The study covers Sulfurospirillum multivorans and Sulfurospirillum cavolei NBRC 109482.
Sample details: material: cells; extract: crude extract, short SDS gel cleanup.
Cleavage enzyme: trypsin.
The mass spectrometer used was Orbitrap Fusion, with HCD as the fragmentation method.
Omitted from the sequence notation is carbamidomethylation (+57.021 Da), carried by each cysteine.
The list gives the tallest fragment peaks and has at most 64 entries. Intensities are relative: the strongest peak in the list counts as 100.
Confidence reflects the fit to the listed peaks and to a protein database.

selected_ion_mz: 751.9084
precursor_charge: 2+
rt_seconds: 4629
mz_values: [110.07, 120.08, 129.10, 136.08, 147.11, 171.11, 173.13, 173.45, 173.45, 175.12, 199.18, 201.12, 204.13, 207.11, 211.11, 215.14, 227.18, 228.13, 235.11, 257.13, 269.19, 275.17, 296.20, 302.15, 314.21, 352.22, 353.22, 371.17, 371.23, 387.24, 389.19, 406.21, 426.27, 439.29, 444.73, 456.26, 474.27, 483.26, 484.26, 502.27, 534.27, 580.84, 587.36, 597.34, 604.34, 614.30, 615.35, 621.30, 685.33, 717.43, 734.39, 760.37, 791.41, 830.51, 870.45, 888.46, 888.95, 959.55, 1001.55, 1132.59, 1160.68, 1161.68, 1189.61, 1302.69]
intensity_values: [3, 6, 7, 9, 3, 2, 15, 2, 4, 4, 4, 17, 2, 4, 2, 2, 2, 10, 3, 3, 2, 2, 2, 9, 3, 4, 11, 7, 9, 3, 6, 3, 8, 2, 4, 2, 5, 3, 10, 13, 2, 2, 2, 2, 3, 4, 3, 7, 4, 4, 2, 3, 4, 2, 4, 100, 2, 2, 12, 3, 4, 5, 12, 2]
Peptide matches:
1) SLIGMIPGLSQMAGK (almost certain)
Chemical formula: C65H115N17O19S2
Precursor mass error: +1.7 ppm
Share of listed intensity explained: 72%
Backbone bonds with an ion: 13 of 14
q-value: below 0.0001
Protein's organism: Sulfurospirillum multivorans
Measured neutral mass: 1501.802 Da
Order not fixed by the main ion series: S1-L2
Ion assignments: [(888.46, "y9"), (201.12, "b2"), (173.13, "a2"), (502.27, "b5"), (1189.61, "y12"), (1001.55, "y10"), (353.22, "b4-18"), (484.26, "b5-18"), (302.15, "internal-IGM"), (371.23, "b4"), (129.10, "y1-18"), (621.30, "y6"), (389.19, "y4-17"), (474.27, "a5"), (444.73, "y9(2+)"), (791.41, "y8"), (870.45, "y9-18"), (614.30, "internal-PGLSQM"), (199.18, "internal-LI-28"), (147.11, "y1"), (483.26, "internal-PGLSQ"), (314.21, "b3"), (406.21, "y4"), (1132.59, "y11"), (615.35, "b6"), (1302.69, "y13"), (734.39, "y7"), (296.20, "b3-18"), (597.34, "b6-18"), (171.11, "internal-IG"), (534.27, "y5"), (227.18, "internal-LI"), (275.17, "y3"), (204.13, "y2"), (587.36, "a6")]